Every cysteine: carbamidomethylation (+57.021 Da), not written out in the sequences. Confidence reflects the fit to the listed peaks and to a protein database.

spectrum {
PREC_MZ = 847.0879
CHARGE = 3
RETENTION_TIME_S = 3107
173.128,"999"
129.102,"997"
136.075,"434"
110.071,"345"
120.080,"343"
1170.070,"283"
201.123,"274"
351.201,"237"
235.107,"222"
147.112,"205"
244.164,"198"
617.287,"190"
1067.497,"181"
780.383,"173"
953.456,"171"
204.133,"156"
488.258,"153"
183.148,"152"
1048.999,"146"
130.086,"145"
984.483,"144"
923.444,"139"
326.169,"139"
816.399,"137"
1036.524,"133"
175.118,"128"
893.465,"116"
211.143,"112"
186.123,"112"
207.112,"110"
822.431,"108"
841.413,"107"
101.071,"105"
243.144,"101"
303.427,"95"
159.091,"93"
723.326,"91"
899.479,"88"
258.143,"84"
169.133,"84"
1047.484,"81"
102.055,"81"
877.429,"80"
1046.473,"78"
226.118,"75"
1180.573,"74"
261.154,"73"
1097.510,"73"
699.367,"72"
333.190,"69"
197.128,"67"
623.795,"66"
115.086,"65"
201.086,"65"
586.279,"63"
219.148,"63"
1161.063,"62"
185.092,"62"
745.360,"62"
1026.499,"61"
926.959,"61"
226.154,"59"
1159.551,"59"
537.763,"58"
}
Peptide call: TVGGKEDVIW(+31.99)ELLNHAQEHFGK - strong
Modifications: dioxidation on W10
Formula: C113H171N31O36
Monoisotopic mass: 2538.2503 Da
Error: -3.3 ppm
Backbone bonds with an ion: 17 of 21
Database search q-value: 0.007
From protein: Serotransferrin (TF, Q29443)
Species: Bos taurus
Neutral mass: 2538.242 Da
Peak identities: 101.071 -> Q immonium | 102.055 -> E immonium | 110.071 -> H immonium | 120.080 -> F immonium | 129.102 -> y1-H2O | 130.086 -> y1-NH3 | 147.112 -> y1 | 159.091 -> W immonium | 173.128 -> a2 | 186.123 -> y2-H2O | 201.123 -> b2 | 204.133 -> y2 | 243.144 -> internal-GGK | 258.143 -> b3 | 333.190 -> y3-H2O | 351.201 -> y3 | 488.258 -> y4 | 623.795 -> b11 2+ | 745.360 -> y6 | 780.383 -> y20 3+ | 816.399 -> y7 | 841.413 -> p-NH3 3+ | 877.429 -> y14 2+ | 899.479 -> b9 | 926.959 -> y15 2+ | 953.456 -> y8 | 984.483 -> y16 2+ | 1026.499 -> b18 2+ | 1048.999 -> y17 2+ | 1067.497 -> y9 | 1159.551 -> b20-H2O 2+ | 1161.063 -> y20-H2O 2+ | 1170.070 -> y20 2+ | 1180.573 -> y10

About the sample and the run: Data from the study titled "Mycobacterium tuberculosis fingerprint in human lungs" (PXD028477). The study covers Homo sapiens and Mycobacterium tuberculosis H37Rv. Sample details: material: exhaled breath condensate; extract: total protein, trypsin digest. Proteins were digested with trypsin. MS instrument: Q Exactive HF-X.